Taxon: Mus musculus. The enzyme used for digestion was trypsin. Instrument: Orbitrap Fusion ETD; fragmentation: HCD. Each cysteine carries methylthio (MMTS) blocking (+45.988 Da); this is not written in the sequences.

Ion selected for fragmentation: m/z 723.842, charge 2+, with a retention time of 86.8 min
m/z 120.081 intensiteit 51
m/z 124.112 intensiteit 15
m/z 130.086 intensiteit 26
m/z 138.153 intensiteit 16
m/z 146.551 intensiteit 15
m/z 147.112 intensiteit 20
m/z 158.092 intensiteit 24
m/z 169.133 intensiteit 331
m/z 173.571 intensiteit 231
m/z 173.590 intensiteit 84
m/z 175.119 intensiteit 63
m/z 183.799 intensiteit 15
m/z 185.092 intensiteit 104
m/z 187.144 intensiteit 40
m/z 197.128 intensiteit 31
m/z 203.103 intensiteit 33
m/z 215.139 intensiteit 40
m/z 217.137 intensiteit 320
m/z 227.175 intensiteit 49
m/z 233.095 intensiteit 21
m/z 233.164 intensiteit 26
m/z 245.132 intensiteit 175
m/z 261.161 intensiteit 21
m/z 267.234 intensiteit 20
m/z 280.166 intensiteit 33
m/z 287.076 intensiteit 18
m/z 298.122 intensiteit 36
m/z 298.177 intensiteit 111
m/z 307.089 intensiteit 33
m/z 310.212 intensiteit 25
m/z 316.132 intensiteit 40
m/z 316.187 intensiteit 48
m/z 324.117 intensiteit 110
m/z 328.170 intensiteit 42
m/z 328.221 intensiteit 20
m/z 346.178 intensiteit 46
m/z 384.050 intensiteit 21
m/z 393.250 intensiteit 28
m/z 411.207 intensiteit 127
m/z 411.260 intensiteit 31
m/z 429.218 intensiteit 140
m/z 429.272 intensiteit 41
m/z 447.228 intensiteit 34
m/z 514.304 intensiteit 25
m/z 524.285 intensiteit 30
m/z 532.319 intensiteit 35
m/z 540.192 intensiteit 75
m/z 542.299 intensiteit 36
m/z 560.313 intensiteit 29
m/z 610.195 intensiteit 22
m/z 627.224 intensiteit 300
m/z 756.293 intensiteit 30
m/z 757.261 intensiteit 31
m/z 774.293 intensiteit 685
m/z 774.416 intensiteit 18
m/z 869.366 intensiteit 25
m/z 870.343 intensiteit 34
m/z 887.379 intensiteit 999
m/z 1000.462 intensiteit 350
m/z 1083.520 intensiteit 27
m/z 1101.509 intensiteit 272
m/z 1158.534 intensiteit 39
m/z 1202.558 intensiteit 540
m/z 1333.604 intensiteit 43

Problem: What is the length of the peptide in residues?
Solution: Residue count: 12.

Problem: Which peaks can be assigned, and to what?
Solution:
| m/z | ion |
|---|---|
| 175.119 | y_1 |
| 324.117 | y_2 |
| 540.192 | y_4 |
| 627.224 | y_5 |
| 774.293 | y_6 |
| 887.379 | y_7 |
| 1000.462 | y_8 |
| 1101.509 | y_9 |
| 1202.558 | y_10 |
| 1333.604 | y_11 |
| 245.132 | b_2 |
| 346.178 | b_3 |
| 447.228 | b_4 |
| 560.313 | b_5 |
| 158.092 | y_1-NH3 |
| 307.089 | y_2-NH3 |
| 610.195 | y_5-NH3 |
| 757.261 | y_6-NH3 |
| 869.366 | y_7-H2O |
| 870.343 | y_7-NH3 |
| 328.170 | b_3-H2O |
| 429.218 | b_4-H2O |
| 542.299 | b_5-H2O |
| 217.137 | a_2 |
| 532.319 | a_5 |
| 185.092 | int TT-H2O |
| 187.144 | int TI-CO |
| 197.128 | int TI-H2O |
| 203.103 | int TT |
| 215.139 | int TI |
| 227.175 | int IL |
| 233.095 | int MT |
| 233.164 | int LF-CO |
| 261.161 | int LF |
| 298.177 | int TTI-H2O |
| 310.212 | int TIL-H2O |
| 316.187 | int TTI |
| 328.221 | int TIL |
| 429.272 | int TTIL |
| 120.081 | imm(F) |

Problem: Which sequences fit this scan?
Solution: LMTTILFSSECR, probability 0.99

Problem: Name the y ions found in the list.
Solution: y1, y2, y4, y5, y6, y7, y8, y9, y10 and y11.

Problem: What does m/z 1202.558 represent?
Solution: mz=1202.558; ion=y_10; description=the last 10 residues (TTILFSSECR), charge 1+